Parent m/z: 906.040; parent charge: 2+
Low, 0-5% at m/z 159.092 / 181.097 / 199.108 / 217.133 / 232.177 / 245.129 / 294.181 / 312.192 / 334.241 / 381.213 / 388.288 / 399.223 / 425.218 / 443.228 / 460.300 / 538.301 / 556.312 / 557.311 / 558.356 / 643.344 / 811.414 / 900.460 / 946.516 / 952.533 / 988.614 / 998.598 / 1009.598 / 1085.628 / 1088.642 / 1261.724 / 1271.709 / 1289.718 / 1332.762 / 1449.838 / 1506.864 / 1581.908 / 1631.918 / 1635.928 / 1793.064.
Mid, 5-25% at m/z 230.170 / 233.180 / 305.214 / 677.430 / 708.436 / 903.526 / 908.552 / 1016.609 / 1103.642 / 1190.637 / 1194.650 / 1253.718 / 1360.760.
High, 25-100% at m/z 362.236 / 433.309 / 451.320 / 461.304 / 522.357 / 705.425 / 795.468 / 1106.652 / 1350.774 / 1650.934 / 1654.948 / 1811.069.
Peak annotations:
- y(1), 451.320
- y(2), 522.357
- y(3), 708.436
- y(4), 795.468
- y(5), 908.552
- y(6), 1009.598
- y(7), 1106.652
- y(8), 1253.718
- y(9), 1350.774
- y(10), 1449.838
- b(1), 362.236
- b(2), 461.304
- b(3), 558.356
- b(4), 705.425
- b(6), 903.526
- b(7), 1016.609
- b(8), 1103.642
- b(9), 1289.718
- b(10), 1360.760
- y(7)-H2O, 1088.642
- y(9)-H2O, 1332.762
- b(7)-H2O, 998.598
- b(8)-H2O, 1085.628
- b(9)-H2O, 1271.709
- a(1), 334.241
- a(2), 433.309
- a(4), 677.430
- a(7), 988.614
- a(9), 1261.724
- p, 1811.069
- internal PT-H2O, 181.097
- internal PT, 199.108
- internal PF-CO, 217.133
- internal PF, 245.129
- internal PTL-H2O, 294.181
- internal PTL, 312.192
- internal PTLS, 399.223
- internal PFPT, 443.228
- internal PFPTL, 556.312
- internal PFPTLS, 643.344
- imm. W, 159.092
- cleaved tag, 305.214
Sequence: (tmtpro)-GVPFPTLSWAK(tmtpro)
P(correct): 99%
Formula: C75[13C]14H137N15[15N]4O20
Calculated mass: 1810.0638 Da
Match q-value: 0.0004
From protein: Titin (TTN, A0A9F5I8Y1)
Precursor neutral mass: 1810.065 Da
Residues the ladder does not order: none

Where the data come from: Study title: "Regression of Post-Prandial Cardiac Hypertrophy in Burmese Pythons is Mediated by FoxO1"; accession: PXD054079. Source organism: Python bivittatus. Experimental condition: material: heart ventricle tissue; mixed: pooled feeding timepoints (TMT multiplex). Cleavage enzyme: trypsin. Acquisition instrument: Q Exactive HF-X. These are deconvoluted peaks, so an ion of higher charge, the precursor included, can appear at its 1+ m/z.